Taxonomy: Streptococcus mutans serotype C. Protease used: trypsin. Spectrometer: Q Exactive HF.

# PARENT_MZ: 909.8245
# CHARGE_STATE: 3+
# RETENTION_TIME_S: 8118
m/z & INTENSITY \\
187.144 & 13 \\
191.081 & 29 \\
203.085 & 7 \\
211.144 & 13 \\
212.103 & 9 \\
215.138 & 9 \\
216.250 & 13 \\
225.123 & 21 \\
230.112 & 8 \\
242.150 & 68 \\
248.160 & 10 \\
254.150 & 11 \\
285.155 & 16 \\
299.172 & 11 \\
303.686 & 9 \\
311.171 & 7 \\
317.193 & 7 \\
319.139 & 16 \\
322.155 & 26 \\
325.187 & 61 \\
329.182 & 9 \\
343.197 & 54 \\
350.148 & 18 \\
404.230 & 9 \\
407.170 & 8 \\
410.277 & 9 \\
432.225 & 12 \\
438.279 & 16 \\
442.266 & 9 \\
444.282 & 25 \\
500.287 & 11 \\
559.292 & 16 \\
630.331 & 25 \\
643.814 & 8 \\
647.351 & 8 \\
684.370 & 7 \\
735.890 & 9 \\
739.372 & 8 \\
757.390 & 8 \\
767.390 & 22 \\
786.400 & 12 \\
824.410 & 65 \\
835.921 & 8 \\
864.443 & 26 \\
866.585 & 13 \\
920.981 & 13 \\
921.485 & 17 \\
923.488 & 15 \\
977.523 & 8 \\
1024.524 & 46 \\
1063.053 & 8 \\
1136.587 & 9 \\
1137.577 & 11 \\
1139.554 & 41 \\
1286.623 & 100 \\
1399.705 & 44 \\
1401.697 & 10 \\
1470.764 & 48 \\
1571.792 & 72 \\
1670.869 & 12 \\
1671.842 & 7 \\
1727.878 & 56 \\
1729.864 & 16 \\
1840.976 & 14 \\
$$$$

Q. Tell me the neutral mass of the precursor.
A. Applying (m/z − 1.00728) × 3 yields 2726.452 Da.

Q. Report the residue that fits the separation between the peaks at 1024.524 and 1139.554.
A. For a gap of 115.030, the match is aspartate (D), with residue mass 115.027.

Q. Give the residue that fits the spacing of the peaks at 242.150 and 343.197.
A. The match is threonine (T): gap 101.047, residue mass 101.048.

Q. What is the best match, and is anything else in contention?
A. LQTIFGNLLGVTAIFDTVGHANQAAR
Assignment confidence: almost certain

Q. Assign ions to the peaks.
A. 187.144 -> internal-TI-CO; 212.103 -> internal-QT-H2O; 215.138 -> internal-TI; 225.123 -> b2-NH3; 230.112 -> internal-QT; 242.150 -> b2; 285.155 -> internal-GNL; 317.193 -> y3; 319.139 -> internal-FGN; 325.187 -> b3-H2O; 329.182 -> internal-GVTA; 343.197 -> b3; 432.225 -> internal-IFGN; 559.292 -> y5; 630.331 -> y6; 643.814 -> y12 2+; 757.390 -> b7-NH3; 767.390 -> y7; 786.400 -> y15 2+; 824.410 -> y8; 864.443 -> y17 2+; 920.981 -> y18 2+; 921.485 -> y18 2+ isotope; 923.488 -> y9; 977.523 -> y19 2+; 1024.524 -> y10; 1063.053 -> y21 2+; 1136.587 -> y22 2+; 1139.554 -> y11; 1286.623 -> y12; 1399.705 -> y13; 1571.792 -> y15; 1670.869 -> y16; 1727.878 -> y17; 1840.976 -> y18

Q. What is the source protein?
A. Chromosome partition protein Smc (smc, Q7ZAL0), residues 613 to 638.

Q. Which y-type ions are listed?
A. y3, y5, y6, y7, y8, y9, y10, y11, y12, y13, y15, y16, y17, y18, y19, y21 and y22.